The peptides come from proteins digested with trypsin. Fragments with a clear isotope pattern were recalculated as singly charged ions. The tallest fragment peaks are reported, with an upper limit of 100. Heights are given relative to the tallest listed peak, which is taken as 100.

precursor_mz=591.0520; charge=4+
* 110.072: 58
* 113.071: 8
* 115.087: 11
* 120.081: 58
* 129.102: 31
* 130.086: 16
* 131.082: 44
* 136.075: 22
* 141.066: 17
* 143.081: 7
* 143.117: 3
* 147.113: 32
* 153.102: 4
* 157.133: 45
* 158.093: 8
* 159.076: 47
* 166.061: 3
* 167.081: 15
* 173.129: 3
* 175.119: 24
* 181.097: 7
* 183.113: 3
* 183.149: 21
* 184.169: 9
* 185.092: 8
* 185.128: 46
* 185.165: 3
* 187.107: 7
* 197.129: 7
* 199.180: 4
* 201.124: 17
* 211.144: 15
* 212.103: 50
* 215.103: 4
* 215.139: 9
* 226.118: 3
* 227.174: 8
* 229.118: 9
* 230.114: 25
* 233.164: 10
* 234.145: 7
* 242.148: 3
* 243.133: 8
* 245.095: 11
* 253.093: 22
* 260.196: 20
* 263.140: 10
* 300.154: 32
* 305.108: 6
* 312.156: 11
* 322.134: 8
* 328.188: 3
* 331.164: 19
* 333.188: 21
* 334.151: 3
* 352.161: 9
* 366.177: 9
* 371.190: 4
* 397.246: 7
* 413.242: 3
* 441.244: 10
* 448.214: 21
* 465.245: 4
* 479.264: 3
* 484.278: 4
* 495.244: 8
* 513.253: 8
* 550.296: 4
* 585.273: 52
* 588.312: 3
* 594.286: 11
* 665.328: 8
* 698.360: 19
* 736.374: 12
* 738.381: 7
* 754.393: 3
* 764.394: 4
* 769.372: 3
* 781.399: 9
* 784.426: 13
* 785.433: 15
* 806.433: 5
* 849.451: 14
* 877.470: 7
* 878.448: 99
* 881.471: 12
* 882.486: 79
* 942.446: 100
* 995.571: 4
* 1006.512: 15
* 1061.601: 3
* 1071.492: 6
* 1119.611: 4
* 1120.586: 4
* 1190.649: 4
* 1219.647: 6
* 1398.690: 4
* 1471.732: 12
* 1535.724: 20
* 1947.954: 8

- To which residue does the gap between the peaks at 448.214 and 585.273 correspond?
  The peaks are 137.059 apart, matching histidine (H) with residue mass 137.059.

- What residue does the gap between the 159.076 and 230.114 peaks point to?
  Spacing 71.038 -> alanine (A), residue mass 71.037.

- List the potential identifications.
  * ASAALADLLHDVLEPM[Oxidation]LHDSAR | very strong

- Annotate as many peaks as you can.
  m/z 110.072: imm H
m/z 131.082: a2
m/z 141.066: b2-H2O
m/z 158.093: y1-NH3
m/z 159.076: b2
m/z 175.119: y1
m/z 212.103: b3-H2O
m/z 230.114: b3
m/z 300.154: int. LAD
m/z 328.188: int. DVL
m/z 333.188: y3
m/z 352.161: int. HDV
m/z 366.177: int. LHD
m/z 371.190: int. ALAD
m/z 413.242: int. LADL
m/z 448.214: y4
m/z 465.245: int. LHDV
m/z 479.264: int. DLLH
m/z 585.273: y5
m/z 698.360: y6
m/z 781.399: y7-CH4SO
m/z 878.448: y8-CH4SO
m/z 942.446: y8
m/z 1071.492: y9
m/z 1219.647: y11-CH4SO
m/z 1471.732: y13-CH4SO
m/z 1535.724: y13
m/z 1947.954: y17